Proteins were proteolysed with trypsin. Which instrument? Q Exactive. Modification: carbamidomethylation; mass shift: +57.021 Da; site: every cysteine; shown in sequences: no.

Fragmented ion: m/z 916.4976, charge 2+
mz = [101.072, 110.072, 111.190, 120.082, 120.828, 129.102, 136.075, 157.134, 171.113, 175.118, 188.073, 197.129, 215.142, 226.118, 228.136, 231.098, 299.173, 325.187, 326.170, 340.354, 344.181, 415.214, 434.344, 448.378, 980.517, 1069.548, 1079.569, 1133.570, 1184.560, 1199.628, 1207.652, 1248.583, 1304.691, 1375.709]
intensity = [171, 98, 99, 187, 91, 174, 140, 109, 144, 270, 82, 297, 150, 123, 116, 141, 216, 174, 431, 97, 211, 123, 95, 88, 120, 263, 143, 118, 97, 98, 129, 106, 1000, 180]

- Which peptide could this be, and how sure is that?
  1. LTEIAPGAVETEFSLVR: very high

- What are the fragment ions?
  120.082 is immonium F, 171.113 is internal AV, 175.118 is y1, 197.129 is b2-H2O, 215.142 is b2, 226.118 is internal APG, 228.136 is internal GAV, 231.098 is internal TE, 325.187 is internal PGAV, 326.170 is b3-H2O, 344.181 is b3, 980.517 is y8, 1079.569 is y9, 1133.570 is y10-NH3, 1207.652 is y11, 1304.691 is y12, 1375.709 is y13

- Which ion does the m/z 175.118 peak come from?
  The annotation at m/z 175.118 is y1, which stands for the last residue (R), charge 1+.

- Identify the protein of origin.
  Uncharacterized oxidoreductase Rv0484c (Rv0484c, P9WGR5), residues 174 to 190.

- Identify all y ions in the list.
  y1, y8, y9, y11, y12 and y13.